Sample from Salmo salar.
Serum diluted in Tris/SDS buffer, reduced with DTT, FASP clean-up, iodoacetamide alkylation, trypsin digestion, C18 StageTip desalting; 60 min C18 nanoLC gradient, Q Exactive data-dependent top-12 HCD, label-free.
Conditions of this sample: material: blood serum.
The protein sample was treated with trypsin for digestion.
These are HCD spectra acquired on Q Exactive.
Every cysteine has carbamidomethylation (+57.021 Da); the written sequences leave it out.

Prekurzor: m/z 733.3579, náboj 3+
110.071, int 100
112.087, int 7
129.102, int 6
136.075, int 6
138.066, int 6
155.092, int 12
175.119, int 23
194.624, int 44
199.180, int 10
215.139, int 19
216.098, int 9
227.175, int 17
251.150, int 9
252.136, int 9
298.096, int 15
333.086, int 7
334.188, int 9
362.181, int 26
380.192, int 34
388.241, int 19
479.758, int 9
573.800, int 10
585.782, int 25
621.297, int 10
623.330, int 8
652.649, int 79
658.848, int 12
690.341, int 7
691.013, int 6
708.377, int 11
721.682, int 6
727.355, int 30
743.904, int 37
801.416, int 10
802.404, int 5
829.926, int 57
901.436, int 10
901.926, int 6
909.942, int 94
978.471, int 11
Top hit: ELHCGDAVAVSTGGLVEDGRR (99%)
Theoretical neutral mass: 2197.0546 Da; Precursor mass error: -1.2 ppm; Share of listed intensity explained: 85%; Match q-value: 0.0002; Stretches of unproven order: S11-T12, G13-E17, G19-R20
Assignments:
175.119 → y1
388.241 → y3
194.624 → y3^2
252.136 → y4^2
479.758 → y9^2
573.800 → y11^2
623.330 → y12^2
658.848 → y13^2
708.377 → y14^2
743.904 → y15^2
801.416 → y16^2
829.926 → y17^2
909.942 → y18^2
978.471 → y19^2
652.649 → y19^3
690.341 → y20^3
380.192 → b3
901.436 → y18-NH3^2
362.181 → b3-H2O
215.139 → a2
727.355 → parent-H2O^3
216.098 → internal-TGG
251.150 → internal-LH
298.096 → internal-HC
333.086 → internal-CGD
110.071 → immonium H
112.087 → immonium R-NH3